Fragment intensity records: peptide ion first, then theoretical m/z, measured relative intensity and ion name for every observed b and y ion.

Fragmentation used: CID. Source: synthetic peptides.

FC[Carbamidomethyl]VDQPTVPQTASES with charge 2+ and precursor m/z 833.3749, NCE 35
308.106 <8> <b2>, 322.124 <7> <y3>, 393.162 <1> <y4>, 407.175 <5> <b3>, 494.209 <8> <y5>, 522.202 <14> <b4>, 622.268 <3> <y6>, 650.260 <140> <b5>, 719.321 <992> <y7>, 747.313 <1> <b6>
818.389 <21> <y8>, 848.361 <7> <b7>, 919.437 <9> <y9>, 947.429 <999> <b8>, 1016.490 <271> <y10>, 1044.482 <1> <b9>, 1144.548 <19> <y11>, 1172.541 <8> <b10>, 1259.575 <12> <y12>, 1273.588 <4> <b11>
1344.625 <23> <b12>, 1358.643 <1> <y13>, 1431.657 <4> <b13>

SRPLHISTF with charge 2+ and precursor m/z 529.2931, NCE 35
166.086 <99> <y1>, 244.140 <162> <b2>, 267.134 <266> <y2>, 296.172 <374> <b5(2+)>, 341.193 <13> <b3>, 352.714 <605> <b6(2+)>, 354.166 <146> <y3>, 359.200 <10> <y6(2+)>, 396.230 <597> <b7(2+)>, 407.727 <9> <y7(2+)>
446.754 <614> <b8(2+)>, 454.277 <220> <b4>, 467.250 <85> <y4>, 485.777 <23> <y8(2+)>, 591.336 <816> <b5>, 604.309 <147> <y5>, 704.420 <999> <b6>, 717.393 <6> <y6>, 791.452 <298> <b7>, 814.446 <270> <y7>
892.500 <33> <b8>

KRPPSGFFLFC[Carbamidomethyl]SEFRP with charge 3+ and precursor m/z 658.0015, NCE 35
210.124 <8> <y3(2+)>, 240.158 <21> <b4(2+)>, 272.172 <31> <y2>, 285.203 <47> <b2>, 312.185 <31> <b6(2+)>, 318.161 <38> <y5(2+)>, 382.256 <74> <b3>, 385.719 <61> <b7(2+)>, 398.176 <83> <y6(2+)>, 419.240 <129> <y3>
459.253 <149> <b8(2+)>, 471.711 <124> <y7(2+)>, 515.795 <392> <b9(2+)>, 528.253 <261> <y8(2+)>, 548.283 <326> <y4>, 566.341 <127> <b5>, 589.329 <515> <b10(2+)>, 601.787 <347> <y9(2+)>, 623.362 <204> <b6>, 635.315 <794> <y5>
669.345 <192> <b11(2+)>, 675.321 <25> <y10(2+)>, 703.832 <69> <y11(2+)>, 712.861 <85> <b12(2+)>, 747.348 <185> <y12(2+)>, 770.431 <89> <b7>, 777.382 <246> <b13(2+)>, 795.345 <489> <y6>, 844.401 <163> <y14(2+)>, 850.916 <128> <b14(2+)>
917.499 <108> <b8>, 922.451 <108> <y15(2+)>, 928.967 <999> <b15(2+)>, 942.414 <372> <y7>, 1030.583 <143> <b9>, 1055.498 <120> <y8>, 1177.652 <28> <b10>, 1202.566 <46> <y9>, 1337.682 <16> <b11>, 1493.688 <1> <y12>

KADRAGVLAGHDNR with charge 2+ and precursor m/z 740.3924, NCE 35
289.162 <471> <y2>, 315.166 <16> <b3>, 404.189 <19> <y3>, 406.243 <4> <b8(2+)>, 469.744 <7> <y9(2+)>, 471.267 <59> <b4>, 541.248 <23> <y4>, 542.305 <13> <b5>, 583.313 <747> <y11(2+)>, 596.315 <36> <b12(2+)>
598.269 <35> <y5>, 640.826 <55> <y12(2+)>, 653.337 <49> <b13(2+)>, 669.306 <66> <y6>, 676.345 <107> <y13(2+)>, 698.394 <50> <b7>, 782.390 <39> <y7>, 811.478 <15> <b8>, 882.516 <52> <b9>, 938.480 <51> <y9>
939.537 <68> <b10>, 1009.517 <152> <y10>, 1076.596 <54> <b11>, 1191.623 <999> <b12>, 1280.645 <3> <y12>, 1305.666 <45> <b13>

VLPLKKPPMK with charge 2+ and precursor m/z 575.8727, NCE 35
213.160 <13> <b2>, 276.199 <1> <b5(2+)>, 278.153 <1> <y2>, 310.213 <10> <b3>, 340.247 <4> <b6(2+)>, 364.728 <11> <y6(2+)>, 375.206 <5> <y3>, 421.270 <6> <y7(2+)>, 423.297 <4> <b4>, 437.300 <2> <b8(2+)>
469.796 <999> <y8(2+)>, 472.259 <53> <y4>, 526.338 <41> <y9(2+)>, 551.392 <7> <b5>, 600.354 <41> <y5>, 679.487 <23> <b6>, 728.449 <55> <y6>, 776.539 <2> <b7>, 841.533 <14> <y7>, 873.592 <2> <b8>
938.586 <106> <y8>, 1004.633 <11> <b9>, 1051.670 <1> <y9>

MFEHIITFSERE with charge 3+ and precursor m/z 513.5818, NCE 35
148.060 <49> <y1>, 217.106 <33> <y3(2+)>, 260.622 <52> <y4(2+)>, 273.112 <10> <b4(2+)>, 279.116 <76> <b2>, 304.162 <63> <y2>, 329.655 <89> <b5(2+)>, 334.156 <336> <y5(2+)>, 384.680 <307> <y6(2+)>, 386.197 <248> <b6(2+)>
408.159 <78> <b3>, 433.204 <318> <y3>, 436.720 <486> <b7(2+)>, 441.222 <103> <y7(2+)>, 497.764 <300> <y8(2+)>, 520.236 <458> <y4>, 545.218 <104> <b4>, 553.771 <64> <b9(2+)>, 566.293 <188> <y9(2+)>, 630.815 <548> <y10(2+)>
658.302 <246> <b5>, 667.305 <532> <y5>, 696.342 <523> <b11(2+)>, 704.349 <999> <y11(2+)>, 768.352 <586> <y6>, 771.386 <255> <b6>, 872.433 <123> <b7>, 881.436 <52> <y7>, 994.520 <18> <y8>, 1019.502 <18> <b8>

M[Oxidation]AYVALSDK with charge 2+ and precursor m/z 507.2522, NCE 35
147.113 <8> <y1>, 219.080 <295> <b2>, 231.632 <1> <y4(2+)>, 262.140 <47> <y2>, 316.684 <4> <y6(2+)>, 349.172 <311> <y3>, 382.143 <563> <b3>, 398.216 <50> <y7(2+)>, 462.256 <213> <y4>, 481.212 <198> <b4>
533.293 <702> <y5>, 552.249 <83> <b5>, 632.361 <921> <y6>, 665.333 <131> <b6>, 752.365 <27> <b7>, 795.425 <999> <y7>, 866.462 <119> <y8>, 867.392 <61> <b8>

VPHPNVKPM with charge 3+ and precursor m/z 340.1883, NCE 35
150.058 <9> <y1>, 188.107 <1> <y3(2+)>, 197.128 <4> <b2>, 216.124 <1> <b4(2+)>, 237.641 <3> <y4(2+)>, 247.111 <34> <y2>, 273.145 <8> <b5(2+)>, 334.187 <164> <b3>, 343.189 <1> <y6(2+)>, 375.206 <8> <y3>
386.727 <4> <b7(2+)>, 411.718 <29> <y7(2+)>, 435.253 <32> <b8(2+)>, 460.245 <999> <y8(2+)>, 474.274 <18> <y4>, 545.283 <3> <b5>, 588.317 <13> <y5>, 644.352 <2> <b6>, 685.370 <66> <y6>, 772.446 <1> <b7>

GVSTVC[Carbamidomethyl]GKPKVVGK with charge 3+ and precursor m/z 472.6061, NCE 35
147.113 <2> <y1>, 152.105 <1> <y3(2+)>, 157.097 <37> <b2>, 204.134 <4> <y2>, 244.129 <22> <b3>, 265.687 <1> <y5(2+)>, 303.203 <4> <y3>, 314.213 <6> <y6(2+)>, 345.177 <3> <b4>, 378.261 <4> <y7(2+)>
395.200 <2> <b8(2+)>, 402.271 <3> <y4>, 406.771 <12> <y8(2+)>, 444.245 <6> <b5>, 486.787 <28> <y9(2+)>, 507.774 <1> <b10(2+)>, 530.366 <2> <y5>, 536.321 <76> <y10(2+)>, 557.308 <4> <b11(2+)>, 586.845 <163> <y11(2+)>
604.276 <48> <b6>, 606.842 <7> <b12(2+)>, 627.419 <20> <y6>, 630.361 <999> <y12(2+)>, 635.353 <15> <b13(2+)>, 661.297 <1> <b7>, 679.895 <1> <y13(2+)>, 755.514 <1> <y7>, 789.392 <1> <b8>, 812.535 <3> <y8>
886.445 <1> <b9>, 972.566 <1> <y9>, 1071.634 <1> <y10>, 1113.609 <1> <b11>

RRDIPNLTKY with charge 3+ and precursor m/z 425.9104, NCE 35
157.108 <13> <b2(2+)>, 182.081 <194> <y1>, 206.116 <1> <y3(2+)>, 214.622 <251> <b3(2+)>, 271.164 <40> <b4(2+)>, 310.176 <35> <y2>, 313.210 <13> <b2>, 319.679 <2> <y5(2+)>, 319.690 <2> <b5(2+)>, 368.205 <42> <y6(2+)>
376.712 <75> <b6(2+)>, 411.224 <27> <y3>, 428.236 <5> <b3>, 433.254 <76> <b7(2+)>, 482.261 <4> <y8(2+)>, 483.778 <332> <b8(2+)>, 524.308 <44> <y4>, 541.320 <19> <b4>, 547.825 <999> <b9(2+)>, 560.311 <30> <y9(2+)>
638.351 <6> <y5>, 638.373 <6> <b5>, 735.404 <25> <y6>, 752.416 <1> <b6>, 848.488 <53> <y7>, 865.500 <2> <b7>, 963.515 <1> <y8>

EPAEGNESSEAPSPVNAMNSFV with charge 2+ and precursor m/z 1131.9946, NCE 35
352.187 <4> <y3>, 427.182 <9> <b4>, 466.230 <21> <y4>, 484.204 <4> <b5>, 597.270 <23> <y5>, 598.247 <16> <b6>, 668.307 <23> <y6>, 727.289 <44> <b7>, 782.350 <139> <y7>, 814.321 <75> <b8>
881.419 <10> <y8>, 901.353 <48> <b9>, 978.471 <292> <y9>, 1030.396 <581> <b10>, 1065.503 <58> <y10>, 1101.433 <954> <b11>, 1162.556 <999> <y11>, 1198.486 <21> <b12>, 1233.593 <681> <y12>, 1285.518 <307> <b13>
1362.636 <59> <y13>, 1382.571 <1> <b14>, 1449.668 <87> <y14>, 1481.639 <361> <b15>, 1536.700 <85> <y15>, 1595.682 <67> <b16>, 1665.742 <20> <y16>, 1666.719 <65> <b17>, 1779.785 <17> <y17>, 1797.760 <104> <b18>
1836.807 <35> <y18>, 1911.802 <47> <b19>, 1965.849 <17> <y19>, 1998.835 <15> <b20>

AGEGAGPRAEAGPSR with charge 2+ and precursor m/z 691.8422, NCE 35
258.108 <11> <b3>, 262.151 <4> <y2>, 315.130 <18> <b4>, 344.175 <1> <y7(2+)>, 359.204 <34> <y3>, 384.193 <5> <b9(2+)>, 386.167 <13> <b5>, 416.225 <106> <y4>, 422.225 <8> <y8(2+)>, 443.188 <14> <b6>
470.752 <101> <y9(2+)>, 484.233 <1> <b11(2+)>, 487.262 <930> <y5>, 499.262 <33> <y10(2+)>, 512.744 <9> <b12(2+)>, 534.781 <34> <y11(2+)>, 540.241 <5> <b7>, 561.270 <15> <b13(2+)>, 563.292 <999> <y12(2+)>, 604.786 <34> <b14(2+)>
616.305 <87> <y6>, 627.813 <87> <y13(2+)>, 656.324 <58> <y14(2+)>, 687.342 <55> <y7>, 696.342 <33> <b8>, 767.379 <67> <b9>, 843.443 <8> <y8>, 896.422 <819> <b10>, 940.496 <17> <y9>, 967.459 <142> <b11>
997.517 <9> <y10>, 1024.481 <178> <b12>, 1068.554 <4> <y11>, 1121.533 <12> <b13>, 1125.576 <1> <y12>, 1208.565 <101> <b14>

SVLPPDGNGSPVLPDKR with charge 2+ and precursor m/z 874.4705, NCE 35
300.192 <4> <b3>, 303.214 <485> <y2>, 397.245 <35> <b4>, 418.241 <52> <y3>, 456.269 <67> <y8(2+)>, 494.297 <96> <b5>, 515.294 <61> <y4>, 570.312 <73> <y11(2+)>, 609.324 <78> <b6>, 628.378 <213> <y5>
666.346 <74> <b7>, 676.352 <87> <y13(2+)>, 724.878 <122> <y14(2+)>, 727.446 <134> <y6>, 780.389 <108> <b8>, 781.420 <999> <y15(2+)>, 787.415 <114> <b16(2+)>, 824.499 <99> <y7>, 837.410 <193> <b9>, 911.531 <47> <y8>
924.442 <71> <b10>, 968.552 <38> <y9>, 1021.495 <32> <b11>, 1082.595 <46> <y10>, 1120.563 <108> <b12>, 1139.617 <42> <y11>, 1233.647 <117> <b13>, 1254.644 <32> <y12>, 1330.700 <97> <b14>, 1351.696 <16> <y13>
1445.727 <232> <b15>, 1448.749 <4> <y14>, 1573.822 <451> <b16>

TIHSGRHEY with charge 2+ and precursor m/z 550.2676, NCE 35
182.081 <408> <y1>, 215.139 <8> <b2>, 220.119 <4> <b4(2+)>, 311.124 <244> <y2>, 331.156 <3> <y5(2+)>, 352.198 <6> <b3>, 395.209 <54> <b7(2+)>, 439.230 <54> <b4>, 443.202 <39> <y7(2+)>, 448.183 <5> <y3>
459.731 <775> <b8(2+)>, 496.251 <371> <b5>, 499.744 <15> <y8(2+)>, 604.284 <347> <y4>, 652.353 <14> <b6>, 661.305 <80> <y5>, 789.411 <657> <b7>, 885.396 <2> <y7>, 918.454 <999> <b8>